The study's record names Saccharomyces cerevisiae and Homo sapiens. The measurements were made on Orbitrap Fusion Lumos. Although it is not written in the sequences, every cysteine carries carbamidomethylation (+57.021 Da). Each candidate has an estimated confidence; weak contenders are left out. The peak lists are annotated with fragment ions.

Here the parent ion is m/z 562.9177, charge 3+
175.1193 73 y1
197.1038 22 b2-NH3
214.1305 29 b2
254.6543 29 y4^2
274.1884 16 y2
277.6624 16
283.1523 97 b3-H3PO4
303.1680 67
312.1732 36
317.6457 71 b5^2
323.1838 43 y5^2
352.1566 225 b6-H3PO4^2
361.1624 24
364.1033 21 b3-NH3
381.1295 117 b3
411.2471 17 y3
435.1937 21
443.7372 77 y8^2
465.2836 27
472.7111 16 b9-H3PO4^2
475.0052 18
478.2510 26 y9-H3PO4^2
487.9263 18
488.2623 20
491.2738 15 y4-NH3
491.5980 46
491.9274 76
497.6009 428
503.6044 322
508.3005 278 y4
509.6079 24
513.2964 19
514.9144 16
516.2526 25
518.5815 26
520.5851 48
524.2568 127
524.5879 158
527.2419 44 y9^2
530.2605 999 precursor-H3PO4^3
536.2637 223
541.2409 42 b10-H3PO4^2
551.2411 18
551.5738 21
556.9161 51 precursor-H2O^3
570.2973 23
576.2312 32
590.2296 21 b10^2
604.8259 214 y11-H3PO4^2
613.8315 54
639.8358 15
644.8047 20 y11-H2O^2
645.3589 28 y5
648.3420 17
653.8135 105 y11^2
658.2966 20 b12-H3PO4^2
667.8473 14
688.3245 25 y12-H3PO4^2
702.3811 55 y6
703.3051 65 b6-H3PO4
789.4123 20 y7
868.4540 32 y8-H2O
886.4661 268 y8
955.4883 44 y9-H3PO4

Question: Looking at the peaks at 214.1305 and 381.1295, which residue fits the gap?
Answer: Subtraction gives 166.9990, which matches the residue mass of serine (S) with phosphorylation (166.9984).

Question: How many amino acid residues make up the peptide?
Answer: 14 amino acid residues.

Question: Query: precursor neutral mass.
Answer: 1685.731 Da. Working: subtract the proton mass 1.00728 from the m/z, then multiply by 3.

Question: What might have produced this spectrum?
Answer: GRS[Phospho]PRS[Phospho]PSGHPHVR
Confidence: confident